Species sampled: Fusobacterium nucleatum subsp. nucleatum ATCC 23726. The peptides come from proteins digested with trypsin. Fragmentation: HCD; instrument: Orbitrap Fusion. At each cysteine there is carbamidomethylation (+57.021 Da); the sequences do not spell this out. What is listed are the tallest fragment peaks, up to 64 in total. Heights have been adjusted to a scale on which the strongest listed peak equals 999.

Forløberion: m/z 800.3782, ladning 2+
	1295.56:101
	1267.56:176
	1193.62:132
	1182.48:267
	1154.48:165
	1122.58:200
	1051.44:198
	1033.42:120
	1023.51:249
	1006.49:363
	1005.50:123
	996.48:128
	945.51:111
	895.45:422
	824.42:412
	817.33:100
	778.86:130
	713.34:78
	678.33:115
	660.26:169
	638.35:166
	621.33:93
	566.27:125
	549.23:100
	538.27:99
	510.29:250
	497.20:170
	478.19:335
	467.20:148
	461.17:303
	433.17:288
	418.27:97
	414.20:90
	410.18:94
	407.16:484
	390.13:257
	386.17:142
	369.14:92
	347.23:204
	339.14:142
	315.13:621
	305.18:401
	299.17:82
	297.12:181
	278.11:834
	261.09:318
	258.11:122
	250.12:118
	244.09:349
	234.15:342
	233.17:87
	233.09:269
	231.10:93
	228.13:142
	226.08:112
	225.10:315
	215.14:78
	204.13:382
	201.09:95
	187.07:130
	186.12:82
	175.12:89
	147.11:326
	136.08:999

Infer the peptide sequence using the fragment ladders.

Since the precursor at m/z 800.3782 has charge 2+, its neutral mass is 1598.742 Da.

Take water plus a proton (19.018) as the start and read the y series from the C-terminus:
y1 147.11: +128.09 = K
y2 234.15: +87.04 = S
y3 347.23: +113.08 = L/I
y4 510.29: +163.06 = Y
y5 638.35: +128.06 = Q
y(n) 824.42: +186.07 = perhaps W, or A + D, or E + G (order unknown)
y(n) 895.45: +71.03 = A
y(n) 1023.51: +128.06 = Q
y(n) 1122.58: +99.07 = V
y(n) 1193.62: +71.04 = A
Last y -> MH+ (whole peptide): 406.13 = a gap, left open

Reading the b ions from the N-terminus, with a proton (1.007) as the start:
b2 278.11: +277.10 = perhaps N + Y (order unknown)
b3 407.16: +129.05 = E
b4 478.19: +71.03 = A

So far the sequence reads [277.10]EAVQA[186.07]QYLSK, with masses in place of the unread parts. Any L could be I.

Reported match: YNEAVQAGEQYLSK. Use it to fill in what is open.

- YN: calculated 277.106, observed 277.10
- GE: calculated 186.064, observed 186.07
Calculated mass 1598.758 Da; observed 1598.742 Da.

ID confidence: 90%
Marked peaks:
136.08 → Imm-Y
147.11 → y1
187.07 → internal GE
201.09 → internal EA
226.08 → internal NE-H2O
228.13 → internal VQ
234.15 → y2
244.09 → internal NE
250.12 → a2
258.11 → internal EQ
261.09 → b2-NH3
278.11 → b2
297.12 → internal NEA-H2O
299.17 → internal AVQ
315.13 → internal NEA
347.23 → y3
386.17 → internal QAGE
390.13 → b3-NH3
407.16 → b3
414.20 → internal NEAV
461.17 → b4-NH3
478.19 → b4
510.29 → y4
621.33 → y5-NH3
638.35 → y5
824.42 → y7
895.45 → y8
1005.50 → y9-H2O
1006.49 → y9-NH3
1023.51 → y9
1122.58 → y10
1193.62 → y11